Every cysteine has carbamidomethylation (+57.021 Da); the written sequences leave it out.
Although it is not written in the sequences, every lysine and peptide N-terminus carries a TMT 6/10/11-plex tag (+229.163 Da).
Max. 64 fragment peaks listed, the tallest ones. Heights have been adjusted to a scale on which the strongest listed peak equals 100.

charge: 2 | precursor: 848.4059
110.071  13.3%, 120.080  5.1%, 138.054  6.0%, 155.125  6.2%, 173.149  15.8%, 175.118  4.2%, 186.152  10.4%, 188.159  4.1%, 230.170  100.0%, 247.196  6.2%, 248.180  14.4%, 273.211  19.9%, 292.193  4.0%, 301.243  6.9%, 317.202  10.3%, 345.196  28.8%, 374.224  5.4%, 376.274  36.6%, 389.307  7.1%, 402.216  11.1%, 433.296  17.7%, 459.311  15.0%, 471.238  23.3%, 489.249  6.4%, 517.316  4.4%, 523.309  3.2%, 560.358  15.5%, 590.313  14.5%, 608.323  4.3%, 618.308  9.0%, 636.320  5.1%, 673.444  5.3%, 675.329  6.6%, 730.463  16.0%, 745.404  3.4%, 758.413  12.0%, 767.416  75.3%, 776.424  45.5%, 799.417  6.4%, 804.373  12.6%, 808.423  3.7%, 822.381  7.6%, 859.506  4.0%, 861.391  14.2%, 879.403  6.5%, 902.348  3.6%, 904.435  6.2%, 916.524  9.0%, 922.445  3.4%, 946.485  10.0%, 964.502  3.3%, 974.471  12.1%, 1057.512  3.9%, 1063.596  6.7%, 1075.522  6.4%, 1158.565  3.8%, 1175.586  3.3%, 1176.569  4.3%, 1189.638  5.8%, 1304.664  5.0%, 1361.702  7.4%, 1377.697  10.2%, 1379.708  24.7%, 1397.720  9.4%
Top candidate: DGS(+79.97)FGEGLTM(+15.99)K (prob. 75%); alternatively DGSFGEGLT(+79.97)M(+15.99)K (prob. 25%)
Same sequence; the site is what is uncertain.
Species: Homo sapiens
Measured neutral mass: 1694.797 Da
Marked peaks under the best match:
110.071  13.3% (none), 120.080  5.1% (F immonium), 138.054  6.0% (none), 155.125  6.2% (none), 173.149  15.8% (none), 175.118  4.2% (none), 186.152  10.4% (none), 188.159  4.1% (none), 230.170  100.0% (cleaved tag), 247.196  6.2% (none), 248.180  14.4% (none), 273.211  19.9% (none), 292.193  4.0% (none), 301.243  6.9% (none), 317.202  10.3% (a1+), 345.196  28.8% (b1+), 374.224  5.4% (a2+), 376.274  36.6% (y1+), 389.307  7.1% (none), 402.216  11.1% (b2+), 433.296  17.7% (none), 459.311  15.0% (y2-CH4SO+), 471.238  23.3% (b3-H3PO4+), 489.249  6.4% (none), 517.316  4.4% (none), 523.309  3.2% (y2+), 560.358  15.5% (y3-CH4SO+), 590.313  14.5% (none), 608.323  4.3% (none), 618.308  9.0% (b4-H3PO4+), 636.320  5.1% (none), 673.444  5.3% (y4-CH4SO+), 675.329  6.6% (b5-H3PO4+), 730.463  16.0% (y5-CH4SO+), 745.404  3.4% (none), 758.413  12.0% (none), 767.416  75.3% (none), 776.424  45.5% (none), 799.417  6.4% (prec-H3PO4++), 804.373  12.6% (b6-H3PO4+), 808.423  3.7% (none), 822.381  7.6% (none), 859.506  4.0% (y6-CH4SO+), 861.391  14.2% (b7-H3PO4+), 879.403  6.5% (none), 902.348  3.6% (b6+), 904.435  6.2% (none), 916.524  9.0% (y7-CH4SO+), 922.445  3.4% (none), 946.485  10.0% (none), 964.502  3.3% (none), 974.471  12.1% (b8-H3PO4+), 1057.512  3.9% (none), 1063.596  6.7% (y8-CH4SO+), 1075.522  6.4% (b9-H3PO4+), 1158.565  3.8% (none), 1175.586  3.3% (none), 1176.569  4.3% (none), 1189.638  5.8% (none), 1304.664  5.0% (none), 1361.702  7.4% (none), 1377.697  10.2% (none), 1379.708  24.7% (none), 1397.720  9.4% (none)

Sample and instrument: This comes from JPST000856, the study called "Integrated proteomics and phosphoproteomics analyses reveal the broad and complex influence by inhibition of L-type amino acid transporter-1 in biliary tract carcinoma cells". Organism: Homo sapiens. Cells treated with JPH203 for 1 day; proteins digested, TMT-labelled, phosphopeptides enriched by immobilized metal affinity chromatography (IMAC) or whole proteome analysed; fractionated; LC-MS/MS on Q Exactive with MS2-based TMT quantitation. The digest was prepared with trypsin. MS/MS acquired on Q Exactive.